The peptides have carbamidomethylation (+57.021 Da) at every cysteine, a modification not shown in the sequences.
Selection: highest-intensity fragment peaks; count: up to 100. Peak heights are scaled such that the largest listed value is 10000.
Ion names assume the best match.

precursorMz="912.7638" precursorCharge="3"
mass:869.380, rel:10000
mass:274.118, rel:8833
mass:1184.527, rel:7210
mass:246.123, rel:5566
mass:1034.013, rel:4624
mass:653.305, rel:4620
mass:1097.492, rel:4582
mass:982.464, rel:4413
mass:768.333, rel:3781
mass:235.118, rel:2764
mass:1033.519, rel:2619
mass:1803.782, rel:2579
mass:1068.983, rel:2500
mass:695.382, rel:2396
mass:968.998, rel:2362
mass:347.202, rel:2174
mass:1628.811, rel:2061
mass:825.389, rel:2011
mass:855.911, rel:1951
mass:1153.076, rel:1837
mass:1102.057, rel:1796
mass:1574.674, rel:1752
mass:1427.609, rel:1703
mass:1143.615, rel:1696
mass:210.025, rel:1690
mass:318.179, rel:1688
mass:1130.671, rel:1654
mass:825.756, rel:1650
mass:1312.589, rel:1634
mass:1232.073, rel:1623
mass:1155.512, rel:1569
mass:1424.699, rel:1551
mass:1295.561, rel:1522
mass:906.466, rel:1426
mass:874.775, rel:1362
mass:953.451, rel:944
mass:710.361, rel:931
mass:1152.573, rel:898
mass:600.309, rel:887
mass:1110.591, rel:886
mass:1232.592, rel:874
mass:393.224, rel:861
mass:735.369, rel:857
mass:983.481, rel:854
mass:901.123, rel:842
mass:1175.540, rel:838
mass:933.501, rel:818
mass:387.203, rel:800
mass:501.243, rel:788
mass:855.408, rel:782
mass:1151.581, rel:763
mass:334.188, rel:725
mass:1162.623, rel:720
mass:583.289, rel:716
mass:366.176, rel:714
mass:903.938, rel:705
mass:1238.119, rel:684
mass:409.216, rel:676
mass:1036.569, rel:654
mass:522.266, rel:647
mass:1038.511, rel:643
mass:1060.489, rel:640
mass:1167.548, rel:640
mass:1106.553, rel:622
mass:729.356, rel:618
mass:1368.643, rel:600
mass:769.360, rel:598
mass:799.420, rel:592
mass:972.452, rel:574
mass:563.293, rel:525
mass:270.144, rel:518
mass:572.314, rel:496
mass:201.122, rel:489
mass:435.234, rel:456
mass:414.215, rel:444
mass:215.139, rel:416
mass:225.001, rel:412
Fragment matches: 393.22 y3 +AFR, 522.27 y4 +E, 653.31 y5 +M, 768.33 y6 +D, 869.38 y7 +T, 982.46 y8 +I, 1097.49 y9 +D, 1184.53 y10 +S, 1312.59 y11 +Q, 1427.61 y12 +D, 1574.67 y13 +F, 1803.78 y15 +TQ, 1068.98 y18++ +PHV, 1175.54 y20++ +NV, 1232.07 y21++ +L, 274.12 b2 +SW, 387.20 b3 +L, 501.24 b4 +N, 600.31 b5 +V, 933.50 b8 +PHV, 1424.70 b12, 1295.56 y11-NH3, 583.29 b5-NH3, 246.12 a2, 572.31 a5, 1368.64 prec++, 201.12 internal VT, 215.14 internal IT, 235.12 internal PH, 334.19 internal VPH, 414.22 internal WLN, 435.23 internal PHVT, 563.29 internal PHVTQ, 710.36 internal PHVTQF
Likeliest peptide: SWLNVPHVTQFDQSDITDMEAFR
Confidence: near certain
PTMs: none
Share of listed intensity explained: 59%
From protein: Dihydrolipoyllysine-residue acetyltransferase component of pyruvate dehydrogenase complex (aceF, Q59638)
Location: 338-360
Species: Pseudomonas aeruginosa
Precursor neutral mass: 2735.270 Da

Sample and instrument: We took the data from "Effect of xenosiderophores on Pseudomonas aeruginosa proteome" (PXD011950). Organism(s): Pseudomonas aeruginosa PAO1. Peptides were produced with trypsin as the protease. The peptides were measured on Q Exactive.